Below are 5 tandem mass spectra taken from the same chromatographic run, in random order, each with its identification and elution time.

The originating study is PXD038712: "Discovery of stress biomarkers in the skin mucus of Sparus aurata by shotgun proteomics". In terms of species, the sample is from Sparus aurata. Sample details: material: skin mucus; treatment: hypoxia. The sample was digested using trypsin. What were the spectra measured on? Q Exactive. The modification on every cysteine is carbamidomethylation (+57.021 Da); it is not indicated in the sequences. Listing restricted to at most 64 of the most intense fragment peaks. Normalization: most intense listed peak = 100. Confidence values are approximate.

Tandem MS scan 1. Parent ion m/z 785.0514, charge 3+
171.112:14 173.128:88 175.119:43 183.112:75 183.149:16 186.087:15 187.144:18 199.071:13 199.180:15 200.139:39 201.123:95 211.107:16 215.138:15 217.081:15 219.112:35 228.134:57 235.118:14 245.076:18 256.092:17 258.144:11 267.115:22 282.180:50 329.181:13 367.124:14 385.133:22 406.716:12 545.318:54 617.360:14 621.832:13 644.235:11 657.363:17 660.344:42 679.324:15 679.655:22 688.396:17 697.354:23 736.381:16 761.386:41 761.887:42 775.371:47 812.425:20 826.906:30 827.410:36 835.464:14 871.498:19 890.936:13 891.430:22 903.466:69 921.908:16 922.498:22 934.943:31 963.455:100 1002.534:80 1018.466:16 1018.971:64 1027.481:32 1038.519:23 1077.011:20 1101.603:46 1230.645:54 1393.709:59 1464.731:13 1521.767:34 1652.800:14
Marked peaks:
| m/z | ion |
|---|---|
| 175.12 | y_1 +R |
| 545.32 | y_4 +AWL |
| 660.34 | y_5 +D |
| 775.37 | y_6 +D |
| 903.47 | y_7 +K |
| 1002.53 | y_8 +V |
| 1101.60 | y_9 +V |
| 1230.65 | y_10 +E |
| 1393.71 | y_11 +Y |
| 697.35 | y_11^2+ |
| 1464.73 | y_12 +A |
| 1521.77 | y_13 +G |
| 761.39 | y_13^2+ |
| 1652.80 | y_14 +M |
| 826.91 | y_14^2+ |
| 891.43 | y_15^2+ +E |
| 934.94 | y_16^2+ +S |
| 963.46 | y_17^2+ +G |
| 1027.48 | y_18^2+ +Q |
| 1077.01 | y_19^2+ +V |
| 201.12 | b_2 +VT |
| 1018.97 | y_18-NH3^2+ |
| 183.11 | b_2-H2O |
| 282.18 | b_3-H2O |
| 173.13 | a_2 |
| 186.09 | internal-QG |
| 199.07 | internal-SE-H2O |
| 200.14 | internal-VQ-CO |
| 217.08 | internal-SE |
| 228.13 | internal-VQ |
| 329.18 | internal-TVQ |
| 761.89 | y_13^2+ isotope |
| 827.41 | y_14^2+ isotope |
Peptide: VTVQGSEMGAYEVVKDDAWLR, 99%
Retention time: 122.9 min

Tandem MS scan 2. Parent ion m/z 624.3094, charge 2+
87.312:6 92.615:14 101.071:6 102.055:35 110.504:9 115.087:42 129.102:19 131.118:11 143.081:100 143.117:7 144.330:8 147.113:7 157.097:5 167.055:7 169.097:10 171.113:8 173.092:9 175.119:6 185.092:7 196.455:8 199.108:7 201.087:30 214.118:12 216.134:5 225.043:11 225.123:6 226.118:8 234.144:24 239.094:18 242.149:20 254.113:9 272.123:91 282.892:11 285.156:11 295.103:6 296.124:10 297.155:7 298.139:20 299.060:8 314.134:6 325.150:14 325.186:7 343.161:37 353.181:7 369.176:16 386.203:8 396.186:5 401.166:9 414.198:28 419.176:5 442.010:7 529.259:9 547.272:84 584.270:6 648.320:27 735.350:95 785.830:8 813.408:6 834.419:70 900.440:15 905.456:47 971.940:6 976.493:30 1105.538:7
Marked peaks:
| m/z | ion |
|---|---|
| 147.11 | y_1 +K |
| 234.14 | y_2 +S |
| 547.27 | y_5 +PSE |
| 648.32 | y_6 +T |
| 735.35 | y_7 +S |
| 834.42 | y_8 +V |
| 905.46 | y_9 +A |
| 976.49 | y_10 +A |
| 1105.54 | y_11 +E |
| 143.08 | b_2 +AA |
| 272.12 | b_3 +E |
| 343.16 | b_4 +A |
| 414.20 | b_5 +A |
| 129.10 | y_1-H2O |
| 216.13 | y_2-H2O |
| 529.26 | y_5-H2O |
| 254.11 | b_3-H2O |
| 325.15 | b_4-H2O |
| 396.19 | b_5-H2O |
| 115.09 | a_2 |
| 386.20 | a_5 |
| 143.12 | internal-AV-CO |
| 157.10 | internal-PS-CO |
| 171.11 | internal-AV |
| 173.09 | internal-AE-CO |
| 185.09 | internal-PS |
| 199.11 | internal-TP |
| 201.09 | internal-AE |
| 242.15 | internal-AAV |
| 296.12 | internal-PSE-H2O |
| 314.13 | internal-PSE |
| 401.17 | internal-PSES |
| 102.06 | imm E |
Peptide: AAEAAVSTPSESK, 99%
Retention time: 20.3 min

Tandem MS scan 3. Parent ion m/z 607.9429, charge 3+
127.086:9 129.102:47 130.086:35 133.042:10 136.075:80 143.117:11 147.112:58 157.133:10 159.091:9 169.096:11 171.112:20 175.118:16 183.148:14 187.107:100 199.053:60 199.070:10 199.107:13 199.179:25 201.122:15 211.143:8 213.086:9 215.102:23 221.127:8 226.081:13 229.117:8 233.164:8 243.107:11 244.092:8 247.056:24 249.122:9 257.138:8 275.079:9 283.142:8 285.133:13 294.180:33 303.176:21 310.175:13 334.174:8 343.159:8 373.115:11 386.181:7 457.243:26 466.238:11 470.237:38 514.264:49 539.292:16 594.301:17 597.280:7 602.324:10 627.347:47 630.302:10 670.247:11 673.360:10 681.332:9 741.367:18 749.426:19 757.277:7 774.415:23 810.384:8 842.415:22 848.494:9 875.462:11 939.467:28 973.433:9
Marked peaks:
| m/z | ion |
|---|---|
| 147.11 | y_1 +K |
| 294.18 | y_2 +F |
| 457.24 | y_3 +Y |
| 514.26 | y_4 +G |
| 627.35 | y_5 +L |
| 774.42 | y_6 +F |
| 875.46 | y_7 +T |
| 215.10 | b_2 +DV |
| 343.16 | b_3 +Q |
| 129.10 | y_1-H2O |
| 130.09 | y_1-NH3 |
| 249.12 | y_4-NH3^2+ |
| 187.11 | a_2 |
| 143.12 | internal-LG-CO |
| 171.11 | internal-LG |
| 243.11 | internal-QN |
| 275.08 | internal-NC |
| 334.17 | internal-LGY |
| 133.04 | imm C(cam) |
| 136.08 | imm Y |
Peptide: DVQNCESNTFLGYFK, 99%
Retention time: 127.4 min

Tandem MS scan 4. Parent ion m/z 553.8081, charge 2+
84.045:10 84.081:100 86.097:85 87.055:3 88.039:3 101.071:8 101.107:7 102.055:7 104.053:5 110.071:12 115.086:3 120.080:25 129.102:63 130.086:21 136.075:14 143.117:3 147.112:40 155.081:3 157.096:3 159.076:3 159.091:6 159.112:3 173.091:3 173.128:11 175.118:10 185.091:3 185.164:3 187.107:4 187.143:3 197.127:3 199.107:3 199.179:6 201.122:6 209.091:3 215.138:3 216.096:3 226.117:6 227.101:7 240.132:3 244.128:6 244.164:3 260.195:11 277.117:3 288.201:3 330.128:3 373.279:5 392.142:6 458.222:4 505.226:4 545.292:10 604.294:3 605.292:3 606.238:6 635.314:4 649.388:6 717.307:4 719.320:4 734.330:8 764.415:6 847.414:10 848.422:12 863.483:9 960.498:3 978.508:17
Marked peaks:
| m/z | ion |
|---|---|
| 147.11 | y_1 +K |
| 260.20 | y_2 +I |
| 373.28 | y_3 +L |
| 649.39 | y_5 +FE |
| 764.42 | y_6 +D |
| 863.48 | y_7 +V |
| 978.51 | y_8 +D |
| 244.13 | b_2 +KD |
| 458.22 | b_4 +VD |
| 605.29 | b_5 +F |
| 734.33 | b_6 +E |
| 847.41 | b_7 +L |
| 960.50 | b_8 +I |
| 129.10 | y_1-H2O |
| 130.09 | y_1-NH3 |
| 226.12 | b_2-H2O |
| 227.10 | b_2-NH3 |
| 717.31 | b_6-NH3 |
| 101.11 | a_1 |
| 545.29 | precursor-NH3^2+ |
| 277.12 | internal-FE |
| 330.13 | internal-DVD |
| 392.14 | internal-DFE |
| 505.23 | internal-DFEL |
| 84.05 | imm E-H2O |
| 84.08 | imm K-NH3 |
| 86.10 | imm L/I |
| 88.04 | imm D |
| 102.06 | imm E |
| 120.08 | imm F |
Peptide: KDVDFELIK, 99%
Retention time: 65.4 min

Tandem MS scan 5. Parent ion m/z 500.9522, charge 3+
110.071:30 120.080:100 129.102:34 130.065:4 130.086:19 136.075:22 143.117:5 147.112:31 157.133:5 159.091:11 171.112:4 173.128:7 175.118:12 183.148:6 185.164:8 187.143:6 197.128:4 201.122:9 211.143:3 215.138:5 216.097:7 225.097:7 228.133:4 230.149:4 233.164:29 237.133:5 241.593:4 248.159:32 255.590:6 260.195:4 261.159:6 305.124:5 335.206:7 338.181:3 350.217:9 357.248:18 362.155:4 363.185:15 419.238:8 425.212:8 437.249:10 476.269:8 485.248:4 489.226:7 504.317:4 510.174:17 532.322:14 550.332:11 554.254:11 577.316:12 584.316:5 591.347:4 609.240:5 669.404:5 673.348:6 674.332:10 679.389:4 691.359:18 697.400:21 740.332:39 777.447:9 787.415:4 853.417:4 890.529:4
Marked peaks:
| m/z | ion |
|---|---|
| 147.11 | y_1 +K |
| 248.16 | y_2 +T |
| 363.19 | y_3 +D |
| 476.27 | y_4 +L |
| 577.32 | y_5 +T |
| 691.36 | y_6 +N |
| 350.22 | b_3 +IVH |
| 437.25 | b_4 +S |
| 550.33 | b_5 +L |
| 697.40 | b_6 +F |
| 129.10 | y_1-H2O |
| 130.09 | y_1-NH3 |
| 230.15 | y_2-H2O |
| 673.35 | y_6-H2O |
| 674.33 | y_6-NH3 |
| 787.42 | y_7-NH3 |
| 419.24 | b_4-H2O |
| 532.32 | b_5-H2O |
| 679.39 | b_6-H2O |
| 185.16 | a_2 |
| 669.40 | a_6 |
| 173.13 | internal-SL-CO |
| 187.14 | internal-TL-CO |
| 197.13 | internal-TL-H2O |
| 201.12 | internal-SL |
| 215.14 | internal-TL |
| 216.10 | internal-NT |
| 225.10 | internal-HS |
| 228.13 | internal-LN |
| 233.16 | internal-LF-CO |
| 237.13 | internal-VH |
| 261.16 | internal-LF |
| 338.18 | internal-HSL |
| 485.25 | internal-HSLF |
| 110.07 | imm H |
| 120.08 | imm F |
Peptide: IVHSLFLNTLDTK, 99%
Retention time: 95.8 min